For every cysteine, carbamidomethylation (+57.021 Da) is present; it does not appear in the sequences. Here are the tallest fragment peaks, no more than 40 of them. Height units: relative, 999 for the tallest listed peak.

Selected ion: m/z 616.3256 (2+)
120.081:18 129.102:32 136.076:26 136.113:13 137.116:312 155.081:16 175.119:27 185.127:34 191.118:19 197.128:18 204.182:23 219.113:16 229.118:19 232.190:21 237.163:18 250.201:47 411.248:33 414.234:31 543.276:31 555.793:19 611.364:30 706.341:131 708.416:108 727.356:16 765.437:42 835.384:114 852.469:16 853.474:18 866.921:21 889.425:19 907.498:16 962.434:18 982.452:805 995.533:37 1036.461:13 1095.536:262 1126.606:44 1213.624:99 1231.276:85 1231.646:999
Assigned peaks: 185.127 is y1, 414.234 is y3, 543.276 is y4, 706.341 is y5, 835.384 is y6, 982.452 is y7, 1095.536 is y8, 250.201 is b2, 232.190 is b2-H2O, 1231.646 is precursor, 120.081 is Imm-F, 136.076 is Imm-Y
Peptide: K(+8.01)IFEYETQR(+10.01)
Certainty: near certain, 99%
Mods: a heavy SILAC label on K1 and a heavy SILAC label on R9; Theoretical neutral mass: 1230.6364 Da; Share of listed intensity explained: 69%; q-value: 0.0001; From protein: Emerin (EMD, P50402); Location: 37-45; Protein's organism: Homo sapiens; Measured neutral mass: 1230.637 Da

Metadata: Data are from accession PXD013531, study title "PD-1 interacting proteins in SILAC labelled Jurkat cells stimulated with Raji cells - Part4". Sample source (organism): Homo sapiens. Conditions of this sample: strain: Jurkat T cells with heavy-labelled Raji B cells; material: PD-1-OST affinity-purified complexes from cell lysate; extract: Strep-Tactin affinity purification. Proteolytic enzyme: trypsin. Data acquired on Orbitrap Fusion Lumos. Processing: isotope clusters collapsed and converted to charge 1; other peaks left as measured.